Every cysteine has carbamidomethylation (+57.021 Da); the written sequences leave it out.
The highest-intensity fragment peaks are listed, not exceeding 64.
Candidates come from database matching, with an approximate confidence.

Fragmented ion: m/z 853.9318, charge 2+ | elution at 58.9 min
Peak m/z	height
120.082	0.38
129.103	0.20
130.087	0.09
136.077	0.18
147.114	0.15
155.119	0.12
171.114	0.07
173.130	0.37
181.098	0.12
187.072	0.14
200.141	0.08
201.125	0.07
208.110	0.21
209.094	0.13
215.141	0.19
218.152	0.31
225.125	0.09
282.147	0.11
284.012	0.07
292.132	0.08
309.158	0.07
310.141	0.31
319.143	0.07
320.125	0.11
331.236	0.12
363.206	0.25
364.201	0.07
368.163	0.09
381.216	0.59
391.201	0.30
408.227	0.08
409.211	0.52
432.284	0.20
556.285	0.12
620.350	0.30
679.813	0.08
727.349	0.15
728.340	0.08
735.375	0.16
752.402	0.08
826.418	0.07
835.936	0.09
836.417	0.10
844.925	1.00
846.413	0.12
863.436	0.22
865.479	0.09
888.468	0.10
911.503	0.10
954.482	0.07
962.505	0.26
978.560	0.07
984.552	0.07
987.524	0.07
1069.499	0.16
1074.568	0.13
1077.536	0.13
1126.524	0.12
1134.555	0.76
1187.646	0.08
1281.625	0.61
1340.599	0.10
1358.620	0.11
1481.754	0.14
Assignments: 120.082 imm. F, 129.103 y1-H2O, 130.087 y1-NH3, 147.114 y1, 200.141 y2-H2O, 201.125 y2-NH3, 208.110 b2-H2O, 209.094 b2-NH3, 215.141 int(TI), 218.152 y2, 309.158 b3-H2O, 310.141 b3-NH3, 320.125 int(FGD), 331.236 y3, 408.227 b4-H2O, 409.211 b4-NH3, 432.284 y4, 556.285 b5-NH3, 620.350 y6, 727.349 b7-H2O, 735.375 y7, 826.418 b8-H2O, 844.925 precursor-H2O++, 846.413 y8-NH3, 863.436 y8, 954.482 b9-H2O, 962.505 y9, 1069.499 b10-H2O, 1077.536 y10, 1126.524 b11-H2O, 1134.555 y11, 1281.625 y12, 1358.620 b13-H2O, 1481.754 y14
Match: QPTVFGDVQDGMTIAK (near certain)
Formula: C74H119N19O25S
Calculated monoisotopic mass: 1705.8345 Da
Mass error: +8.5 ppm
Share of listed intensity explained: 66%
Cleavages seen: 12 of 15
Protein: Aldehyde dehydrogenase, mitochondrial (ALDH2, P05091)
Observed mass: 1705.849 Da
Residues whose order the peaks leave open: Q1-P2, T3-V4, G11-M12

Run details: The sample analysed here came from Homo sapiens. Peptide fragmentation: HCD.